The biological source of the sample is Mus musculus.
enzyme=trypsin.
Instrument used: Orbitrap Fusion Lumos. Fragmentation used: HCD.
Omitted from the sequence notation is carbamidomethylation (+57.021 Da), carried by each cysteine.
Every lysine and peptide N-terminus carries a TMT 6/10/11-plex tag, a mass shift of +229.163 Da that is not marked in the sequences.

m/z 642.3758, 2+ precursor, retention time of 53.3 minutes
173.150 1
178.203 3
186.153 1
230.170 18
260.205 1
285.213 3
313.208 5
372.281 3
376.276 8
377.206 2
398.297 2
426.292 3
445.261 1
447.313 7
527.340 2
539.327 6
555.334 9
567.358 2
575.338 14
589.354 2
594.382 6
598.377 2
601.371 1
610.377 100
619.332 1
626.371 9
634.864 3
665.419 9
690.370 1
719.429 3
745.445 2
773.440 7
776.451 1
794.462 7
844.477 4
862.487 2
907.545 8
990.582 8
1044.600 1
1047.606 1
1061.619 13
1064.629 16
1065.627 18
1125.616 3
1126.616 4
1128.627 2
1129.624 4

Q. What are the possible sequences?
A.
1) M[Oxidation]LEAFAK - 99%

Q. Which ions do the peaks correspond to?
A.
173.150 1 none
178.203 3 none
186.153 1 none
230.170 18 whole tag
260.205 1 none
285.213 3 none
313.208 5 none
372.281 3 none
376.276 8 y1
377.206 2 b1
398.297 2 none
426.292 3 b2-CH4SO
445.261 1 none
447.313 7 y2
527.340 2 none
539.327 6 none
555.334 9 b3-CH4SO
567.358 2 none
575.338 14 none
589.354 2 none
594.382 6 y3
598.377 2 none
601.371 1 none
610.377 100 parent-CH4SO++
619.332 1 b3
626.371 9 b4-CH4SO
634.864 3 none
665.419 9 y4
690.370 1 b4
719.429 3 none
745.445 2 none
773.440 7 b5-CH4SO
776.451 1 y5-H2O
794.462 7 y5
844.477 4 b6-CH4SO
862.487 2 none
907.545 8 y6
990.582 8 none
1044.600 1 none
1047.606 1 none
1061.619 13 none
1064.629 16 none
1065.627 18 none
1125.616 3 none
1126.616 4 none
1128.627 2 none
1129.624 4 none